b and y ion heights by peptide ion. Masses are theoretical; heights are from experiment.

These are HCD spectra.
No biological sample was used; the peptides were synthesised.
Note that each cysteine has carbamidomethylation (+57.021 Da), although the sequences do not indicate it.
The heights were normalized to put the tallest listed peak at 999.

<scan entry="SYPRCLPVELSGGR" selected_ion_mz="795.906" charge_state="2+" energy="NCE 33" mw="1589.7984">
<mz_array>175.119 232.140 251.103 289.162 376.194 437.716 487.250 489.278 504.257 551.771 618.321 622.332 664.287 670.859 717.389 752.390 777.371 814.442 927.526 973.492 1087.556 1102.535 1215.619 1302.651 1359.673 1416.694</mz_array>
<intensity_array>379 36 125 76 94 68 28 499 206 64 95 24 126 562 65 52 254 999 275 148 365 493 99 62 33 82</intensity_array>
<annotation>"y1" "y2" "b2" "y3" "y4" "b7++" "b8++" "y5" "b4" "b9++" "y6" "y11++" "b5" "y12++" "y7" "y13++" "b6" "y8" "y9" "b8" "y10" "b9" "b10" "b11" "b12" "b13"</annotation>
</scan>

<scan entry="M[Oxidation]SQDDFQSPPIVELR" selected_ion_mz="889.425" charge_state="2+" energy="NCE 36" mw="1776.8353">
<mz_array>175.119 235.075 288.203 363.133 412.255 417.246 478.160 516.314 593.187 629.398 726.451 740.256 823.504 868.314 910.536 1038.594 1185.663 1300.690 1415.717 1543.775 1630.807</mz_array>
<intensity_array>174 126 345 130 36 152 61 149 80 28 187 17 999 5 589 280 198 113 108 15 12</intensity_array>
<annotation>"y1" "b2" "y2" "b3" "y7++" "y3" "b4" "y4" "b5" "y5" "y6" "b6" "y7" "b7" "y8" "y9" "y10" "y11" "y12" "y13" "y14"</annotation>
</scan>

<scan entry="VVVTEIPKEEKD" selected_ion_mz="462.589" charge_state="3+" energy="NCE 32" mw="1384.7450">
<mz_array>134.045 199.144 262.140 298.213 324.664 373.190 391.182 399.260 429.732 494.253 520.225 528.303 544.777 594.311 643.846 648.320 745.373 858.457 987.499 1088.547 1187.615</mz_array>
<intensity_array>31 825 119 19 6 169 84 5 90 52 74 9 358 297 38 50 999 157 139 187 6</intensity_array>
<annotation>"y1" "b2" "y2" "b3" "y5++" "y6++" "y3" "b4" "y7++" "y8++" "y4" "b5" "y9++" "y10++" "y11++" "y5" "y6" "y7" "y8" "y9" "y10"</annotation>
</scan>